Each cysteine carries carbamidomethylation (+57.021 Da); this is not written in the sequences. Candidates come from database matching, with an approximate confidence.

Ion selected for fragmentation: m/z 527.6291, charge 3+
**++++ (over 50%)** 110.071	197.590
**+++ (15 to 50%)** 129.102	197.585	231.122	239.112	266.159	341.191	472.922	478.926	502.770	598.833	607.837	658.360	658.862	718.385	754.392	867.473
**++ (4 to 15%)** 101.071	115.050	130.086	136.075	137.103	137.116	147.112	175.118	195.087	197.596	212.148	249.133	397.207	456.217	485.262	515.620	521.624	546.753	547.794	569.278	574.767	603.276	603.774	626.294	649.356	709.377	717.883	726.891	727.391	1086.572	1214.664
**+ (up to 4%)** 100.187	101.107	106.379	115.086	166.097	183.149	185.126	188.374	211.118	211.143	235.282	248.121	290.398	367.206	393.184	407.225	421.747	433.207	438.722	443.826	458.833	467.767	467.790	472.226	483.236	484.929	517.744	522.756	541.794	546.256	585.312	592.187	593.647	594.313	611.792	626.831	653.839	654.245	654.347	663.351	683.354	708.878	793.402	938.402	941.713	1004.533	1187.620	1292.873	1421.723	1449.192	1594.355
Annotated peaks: y1 at 147.112; y3 at 341.191; y4 at 456.217; y6 at 683.354; y7 at 754.392; y8 at 867.473; y9 at 1004.533; y9 2+ at 502.770; y11 at 1214.664; y11 2+ at 607.837; y12 2+ at 658.360; y13 2+ at 726.891; y13 3+ at 484.929; b2 at 266.159; b3 at 367.206; b12 2+ at 649.356; b13 2+ at 717.883; y1-H2O at 129.102; y1-NH3 at 130.086; b2-NH3 at 249.133; b13-H2O 2+ at 708.878; b13-NH3 2+ at 709.377; a1 at 101.107; parent-H2O 3+ at 521.624; immonium H at 110.071; y13 3+ isotope at 485.262; y12 2+ isotope at 658.862; b13 2+ isotope at 718.385
Suggested sequence: KHTPLHLAARN[Deamidated]GHK
Confidence: 0.99
Modifications: deamidation on N11 | Elemental formula: C69H113N25O18 | Calculated monoisotopic mass: 1579.8695 Da | Precursor mass error: -2.6 ppm | Neutral mass: 1579.865 Da

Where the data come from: Species of origin: Homo sapiens. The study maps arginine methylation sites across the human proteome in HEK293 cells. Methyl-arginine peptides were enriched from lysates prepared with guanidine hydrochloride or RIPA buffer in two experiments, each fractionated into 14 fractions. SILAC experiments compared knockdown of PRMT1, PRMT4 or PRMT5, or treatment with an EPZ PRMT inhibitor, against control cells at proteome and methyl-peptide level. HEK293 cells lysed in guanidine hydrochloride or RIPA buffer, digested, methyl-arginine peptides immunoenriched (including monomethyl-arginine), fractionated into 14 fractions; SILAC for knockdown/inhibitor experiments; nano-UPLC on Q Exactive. Conditions of this sample: strain: HEK293; material: cells; method: SILAC labelling; fraction: 08. The protein sample was treated with trypsin for digestion. Fragmentation type: HCD.